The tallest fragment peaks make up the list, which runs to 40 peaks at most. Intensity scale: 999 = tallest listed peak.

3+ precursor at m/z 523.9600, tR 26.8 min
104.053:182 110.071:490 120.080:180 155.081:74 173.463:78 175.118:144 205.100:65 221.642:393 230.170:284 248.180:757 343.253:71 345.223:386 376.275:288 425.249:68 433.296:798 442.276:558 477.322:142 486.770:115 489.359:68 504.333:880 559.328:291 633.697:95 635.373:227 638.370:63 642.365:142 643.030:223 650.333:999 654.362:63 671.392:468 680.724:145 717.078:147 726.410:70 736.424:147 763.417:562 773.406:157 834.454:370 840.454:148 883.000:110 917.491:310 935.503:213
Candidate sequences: {"(tmt)-TFGDIATMAGK(tmt)": 0.99}
Mods: a TMT 6/10/11-plex tag on the N-terminus and a TMT 6/10/11-plex tag on K11 | Molecular formula: C64[13C]8H118N14[15N]2O20S | Theoretical neutral mass: 1568.8638 Da | Precursor mass error: -3.6 ppm | Source protein: Acid phosphatase-like protein (CTHT_0009990, G0S0H0) | Position in protein: 169-179 | Protein's organism: Chaetomium thermophilum | Observed mass: 1568.858 Da
Assigned peaks: y1 = 376.28, y2 = 433.30, y3 = 504.33, y4 = 635.37, y5 = 736.42, b4 = 650.33, b5 = 763.42, b6 = 834.45, b7 = 935.50, b7-H2O = 917.49, Imm-M = 104.05, Imm-F = 120.08, whole tag = 230.17

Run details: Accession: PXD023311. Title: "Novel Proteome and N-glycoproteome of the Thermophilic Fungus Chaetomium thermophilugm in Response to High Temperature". Species of origin: Thermochaetoides thermophila. The sample: strain: CGMCC 3.17990; material: mycelium; medium: CCM medium; time: 3 days growth; temperature: 30, 50 and 55 °C mixed in one TMT set; fraction: 16. Peptides were produced with trypsin as the protease. Data were collected with HCD fragmentation on Q Exactive Plus.